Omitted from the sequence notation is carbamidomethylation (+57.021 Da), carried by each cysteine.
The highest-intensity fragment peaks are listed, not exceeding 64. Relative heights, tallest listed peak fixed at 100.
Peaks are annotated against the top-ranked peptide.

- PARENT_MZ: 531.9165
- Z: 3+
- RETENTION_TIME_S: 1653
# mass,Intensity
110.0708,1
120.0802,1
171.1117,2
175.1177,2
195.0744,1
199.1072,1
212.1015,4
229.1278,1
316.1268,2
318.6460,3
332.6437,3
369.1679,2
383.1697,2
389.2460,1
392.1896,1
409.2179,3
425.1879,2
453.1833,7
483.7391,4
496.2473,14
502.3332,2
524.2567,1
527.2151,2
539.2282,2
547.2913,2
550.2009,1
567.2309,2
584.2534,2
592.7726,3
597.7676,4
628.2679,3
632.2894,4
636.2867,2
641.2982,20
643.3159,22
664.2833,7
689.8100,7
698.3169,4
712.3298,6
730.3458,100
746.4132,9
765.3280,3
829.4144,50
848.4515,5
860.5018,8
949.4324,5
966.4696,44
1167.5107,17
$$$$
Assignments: y1 at 175.12, y3 at 409.22, y4 at 496.25, y5 at 643.32, y6 at 730.35, y7 at 829.41, y8 at 966.47, y8++ at 483.74, y9++ at 592.77, y10++ at 641.30, y11++ at 698.32, b2 at 199.11, b5 at 628.27, b6 at 765.33, b6++ at 383.17, y2-NH3 at 229.13, y6-H2O at 712.33, y10-H2O++ at 632.29, y11-NH3++ at 689.81, b4-H2O at 392.19, b10-H2O at 1167.51, a2 at 171.11, internal-PN at 212.10, internal-PW(diox) at 316.13, internal-PW(diox)H at 453.18, internal-NPW(diox)H at 567.23, internal-PNPW(diox)H at 664.28, immonium H at 110.07, immonium F at 120.08
Call: TPNPW(diox)HVSFSYAR
ID confidence: 0.90
Competing matches: none
Molecular formula: C73H100N20O21; Precursor error: -6.0 ppm; Bond coverage: 10 of 12; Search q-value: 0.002; Residues the ladder does not order: T1-P2, Y11-A12

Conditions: Organism: Polytomella sp. SAG 198.80. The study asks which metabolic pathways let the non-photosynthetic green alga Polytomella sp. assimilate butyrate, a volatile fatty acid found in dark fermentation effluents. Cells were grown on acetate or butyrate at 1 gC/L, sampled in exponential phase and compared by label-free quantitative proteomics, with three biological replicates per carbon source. Conditions of this sample: strain: SAG 198.80; material: cells; medium: HAP medium with acetate (1 gC/L); time: exponential growth phase. Peptides were generated by digestion with trypsin. Analysis was carried out on Q Exactive HF.